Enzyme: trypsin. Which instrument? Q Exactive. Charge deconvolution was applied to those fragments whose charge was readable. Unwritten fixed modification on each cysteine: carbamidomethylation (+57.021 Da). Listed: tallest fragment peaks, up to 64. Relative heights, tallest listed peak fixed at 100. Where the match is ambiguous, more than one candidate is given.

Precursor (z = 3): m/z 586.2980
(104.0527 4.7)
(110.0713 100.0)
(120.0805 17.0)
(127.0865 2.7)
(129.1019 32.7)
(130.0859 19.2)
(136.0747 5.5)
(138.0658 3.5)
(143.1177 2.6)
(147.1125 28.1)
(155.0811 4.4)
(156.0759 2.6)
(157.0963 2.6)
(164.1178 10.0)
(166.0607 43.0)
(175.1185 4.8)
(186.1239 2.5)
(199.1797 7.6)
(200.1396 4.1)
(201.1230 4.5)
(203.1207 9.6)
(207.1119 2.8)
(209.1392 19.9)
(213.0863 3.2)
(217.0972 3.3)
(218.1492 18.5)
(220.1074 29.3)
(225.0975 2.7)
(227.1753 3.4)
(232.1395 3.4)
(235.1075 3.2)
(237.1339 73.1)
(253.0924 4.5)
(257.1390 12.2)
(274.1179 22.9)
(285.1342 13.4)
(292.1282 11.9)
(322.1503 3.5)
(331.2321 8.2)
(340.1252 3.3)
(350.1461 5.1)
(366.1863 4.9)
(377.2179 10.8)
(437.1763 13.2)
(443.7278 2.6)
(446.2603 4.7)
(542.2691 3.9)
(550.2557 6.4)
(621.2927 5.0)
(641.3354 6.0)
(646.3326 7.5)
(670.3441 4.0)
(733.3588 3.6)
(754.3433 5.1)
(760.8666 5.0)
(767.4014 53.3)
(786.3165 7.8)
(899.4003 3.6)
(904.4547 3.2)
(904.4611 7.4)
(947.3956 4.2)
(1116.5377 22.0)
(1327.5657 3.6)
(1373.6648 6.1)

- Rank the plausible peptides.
  VHFSGLPDHPSHDIAK
Estimated probability: 99%
Competing matches: nothing close

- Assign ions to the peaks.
  110.0713 (imm H); 120.0805 (imm F); 129.1019 (y1-18); 130.0859 (y1-17); 147.1125 (y1); 200.1396 (y2-18); 201.1230 (y2-17); 207.1119 (FS-28 internal); 209.1392 (a2); 213.0863 (PD internal); 217.0972 (FS-18 internal); 218.1492 (y2); 225.0975 (SH internal); 235.1075 (FS internal); 237.1339 (b2); 253.0924 (DH internal); 257.1390 (HF-28 internal); 274.1179 (FSG-18 internal); 285.1342 (HF internal); 292.1282 (FSG internal); 322.1503 (HPS internal); 331.2321 (y3); 340.1252 (SHD internal); 350.1461 (PDH internal); 366.1863 (b3-18); 437.1763 (DHPS internal); 443.7278 (y8-18(2+)); 446.2603 (y4); 550.2557 (y10-17(2+)); 621.2927 (PSHDIA internal); 641.3354 (b6); 670.3441 (y6); 760.8666 (y14(2+)); 767.4014 (y7); 904.4611 (y8); 1116.5377 (y10); 1373.6648 (y13)

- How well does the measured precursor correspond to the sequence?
  Theory gives m/z 586.2970; the error is then +1.7 ppm.

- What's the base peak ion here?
  m/z 110.0713 corresponds to imm H, i.e. the immonium ion of histidine.